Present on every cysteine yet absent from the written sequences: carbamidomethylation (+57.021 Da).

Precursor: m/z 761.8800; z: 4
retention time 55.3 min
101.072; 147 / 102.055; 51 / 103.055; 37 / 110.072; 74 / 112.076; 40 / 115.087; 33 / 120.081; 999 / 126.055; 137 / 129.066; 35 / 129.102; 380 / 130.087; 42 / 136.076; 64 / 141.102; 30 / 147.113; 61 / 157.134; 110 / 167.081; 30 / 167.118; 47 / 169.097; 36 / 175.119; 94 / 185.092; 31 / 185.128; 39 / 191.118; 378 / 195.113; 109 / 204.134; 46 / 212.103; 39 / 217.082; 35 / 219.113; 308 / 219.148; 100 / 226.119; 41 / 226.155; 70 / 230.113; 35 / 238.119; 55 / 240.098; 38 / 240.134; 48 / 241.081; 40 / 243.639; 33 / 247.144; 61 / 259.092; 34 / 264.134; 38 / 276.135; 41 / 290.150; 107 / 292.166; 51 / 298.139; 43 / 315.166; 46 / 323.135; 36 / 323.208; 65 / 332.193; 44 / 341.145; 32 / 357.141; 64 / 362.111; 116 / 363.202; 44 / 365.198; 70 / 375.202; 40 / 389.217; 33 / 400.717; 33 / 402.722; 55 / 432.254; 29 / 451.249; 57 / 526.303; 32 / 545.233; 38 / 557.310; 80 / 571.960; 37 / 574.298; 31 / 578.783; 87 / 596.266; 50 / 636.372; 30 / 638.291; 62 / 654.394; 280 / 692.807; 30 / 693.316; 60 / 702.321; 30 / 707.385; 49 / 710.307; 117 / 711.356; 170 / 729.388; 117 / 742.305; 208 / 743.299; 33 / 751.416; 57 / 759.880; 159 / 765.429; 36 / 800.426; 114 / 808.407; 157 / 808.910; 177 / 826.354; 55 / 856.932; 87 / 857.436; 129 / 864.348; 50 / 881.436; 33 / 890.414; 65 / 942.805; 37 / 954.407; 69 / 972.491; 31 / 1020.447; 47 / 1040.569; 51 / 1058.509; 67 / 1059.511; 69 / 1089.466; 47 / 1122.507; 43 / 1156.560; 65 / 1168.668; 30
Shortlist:
1) FAALDN(deam)EEEDKEEEIIKEKEPPKQGK | 85%
PTMs: deamidation on N6; Chemical formula: C132H210N32O50; Theoretical neutral mass: 3043.4874 Da; Mass error: +1.2 ppm; Matched intensity: 38%; Backbone bonds with an ion: 9 of 25; Protein: ATP-binding cassette sub-family F member 1 (ABCF1, Q8NE71); Location: 193-218; Order not shown by the fragments: F1-A2, D5-I16, E18-E20, P21-K23
Peaks accounted for: {"120.081": "F immonium", "129.102": "y1-H2O", "191.118": "a2", "219.113": "b2", "654.394": "y6", "101.072": "Q immonium", "290.150": "b3", "323.208": "internal-PPK", "147.113": "y1", "102.055": "E immonium", "1040.569": "y9", "315.166": "y3-NH3", "204.134": "y2", "332.193": "y3", "130.087": "y1-NH3", "942.805": "y24³⁺", "765.429": "y7-H2O", "881.436": "y22³⁺", "1168.668": "y10"}

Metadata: The sample comes from Homo sapiens. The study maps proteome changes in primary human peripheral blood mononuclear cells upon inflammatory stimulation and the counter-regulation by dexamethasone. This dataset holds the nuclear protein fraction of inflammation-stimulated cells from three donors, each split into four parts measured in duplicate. Proteins were cut into peptides with trypsin. Precursor fragmentation: HCD.